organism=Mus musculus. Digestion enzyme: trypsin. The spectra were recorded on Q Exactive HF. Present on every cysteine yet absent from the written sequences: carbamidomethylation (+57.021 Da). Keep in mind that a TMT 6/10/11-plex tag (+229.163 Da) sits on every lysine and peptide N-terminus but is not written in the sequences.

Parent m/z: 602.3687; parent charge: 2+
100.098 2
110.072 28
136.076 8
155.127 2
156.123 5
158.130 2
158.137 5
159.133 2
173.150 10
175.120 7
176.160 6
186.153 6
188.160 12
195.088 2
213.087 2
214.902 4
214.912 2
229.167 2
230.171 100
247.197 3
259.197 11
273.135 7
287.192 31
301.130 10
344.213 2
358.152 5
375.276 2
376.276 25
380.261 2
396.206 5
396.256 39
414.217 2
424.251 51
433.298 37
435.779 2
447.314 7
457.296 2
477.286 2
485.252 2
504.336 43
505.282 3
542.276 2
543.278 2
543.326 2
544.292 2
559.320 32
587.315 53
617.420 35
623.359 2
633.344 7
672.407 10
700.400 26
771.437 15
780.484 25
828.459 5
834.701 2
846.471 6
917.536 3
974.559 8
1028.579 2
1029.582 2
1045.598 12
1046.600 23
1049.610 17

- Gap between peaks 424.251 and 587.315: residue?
  Spacing 163.064 -> tyrosine (Y), residue mass 163.063.

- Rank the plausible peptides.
  * GHYLAGK, near certain

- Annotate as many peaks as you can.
  intact tag at 230.171, b3 at 587.315, b2 at 424.251, y3 at 504.336, a2 at 396.256, y2 at 433.298, y4 at 617.420, a3 at 559.320, b1 at 287.192, immonium H at 110.072, b4 at 700.400, y5 at 780.484, y1 at 376.276, b5 at 771.437, a1 at 259.197, internal HY at 301.130, a4 at 672.407, immonium Y at 136.076, internal HY-CO at 273.135, b6 at 828.459, y6 at 917.536, internal HYL at 414.217, internal HYLA at 485.252

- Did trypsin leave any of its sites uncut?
  Zero missed sites.